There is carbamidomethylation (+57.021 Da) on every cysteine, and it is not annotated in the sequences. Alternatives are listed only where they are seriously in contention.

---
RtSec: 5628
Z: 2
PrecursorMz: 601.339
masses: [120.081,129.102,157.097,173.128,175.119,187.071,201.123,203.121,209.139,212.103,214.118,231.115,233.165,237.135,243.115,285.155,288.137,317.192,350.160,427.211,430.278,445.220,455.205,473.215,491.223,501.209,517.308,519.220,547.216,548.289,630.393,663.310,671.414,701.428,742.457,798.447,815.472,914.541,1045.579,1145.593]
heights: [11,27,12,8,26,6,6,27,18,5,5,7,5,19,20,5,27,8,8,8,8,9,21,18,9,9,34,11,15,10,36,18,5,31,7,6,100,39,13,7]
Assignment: GVMVNALSLAAR
Est. probability: 99%
Alternatives: none in contention
Mods: none; Formula: C51H92N16O15S; Calculated mass: 1200.6649 Da; Backbone bonds with an ion: 9 of 11; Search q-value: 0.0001; Measured neutral mass: 1200.663 Da
Labelled peaks: 129.102 -> a2, 157.097 -> b2, 173.128 -> internal LS-CO, 175.119 -> y1, 201.123 -> internal LS, 203.121 -> internal VM-CO, 214.118 -> internal VN, 231.115 -> internal VM, 285.155 -> internal VNA, 288.137 -> b3, 317.192 -> y3, 430.278 -> y4, 517.308 -> y5, 630.393 -> y6, 701.428 -> y7, 798.447 -> y8-NH3, 815.472 -> y8, 914.541 -> y9, 1045.579 -> y10

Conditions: The digest was prepared with trypsin. Instrument: Q Exactive, HCD.